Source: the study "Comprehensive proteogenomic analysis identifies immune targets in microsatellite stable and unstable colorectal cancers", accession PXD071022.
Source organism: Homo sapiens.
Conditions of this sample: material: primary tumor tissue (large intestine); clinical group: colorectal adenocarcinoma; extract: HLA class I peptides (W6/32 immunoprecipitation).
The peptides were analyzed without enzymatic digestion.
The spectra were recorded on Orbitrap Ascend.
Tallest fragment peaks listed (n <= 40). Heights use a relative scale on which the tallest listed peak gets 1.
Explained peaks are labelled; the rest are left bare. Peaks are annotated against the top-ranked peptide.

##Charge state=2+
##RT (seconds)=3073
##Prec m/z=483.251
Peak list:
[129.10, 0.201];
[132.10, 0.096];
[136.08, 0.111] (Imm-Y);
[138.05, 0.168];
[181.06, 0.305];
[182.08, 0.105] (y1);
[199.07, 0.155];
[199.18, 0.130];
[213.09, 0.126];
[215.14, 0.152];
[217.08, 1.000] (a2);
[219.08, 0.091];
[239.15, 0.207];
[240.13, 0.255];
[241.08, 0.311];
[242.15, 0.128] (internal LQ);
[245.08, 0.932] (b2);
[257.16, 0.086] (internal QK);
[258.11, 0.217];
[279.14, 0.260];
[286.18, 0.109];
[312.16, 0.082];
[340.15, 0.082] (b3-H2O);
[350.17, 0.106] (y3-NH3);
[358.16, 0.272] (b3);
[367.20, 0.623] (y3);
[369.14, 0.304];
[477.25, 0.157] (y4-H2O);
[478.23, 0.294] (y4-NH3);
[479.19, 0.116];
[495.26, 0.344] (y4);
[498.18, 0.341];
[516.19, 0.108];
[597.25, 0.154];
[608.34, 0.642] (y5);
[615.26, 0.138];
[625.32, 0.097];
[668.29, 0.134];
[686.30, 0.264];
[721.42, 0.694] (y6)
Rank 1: DELLQKGY
Est. probability: 99%
Matched intensity: 55%; Cleavages seen: 5 of 7; Order not shown by the fragments: D1-E2, K6-G7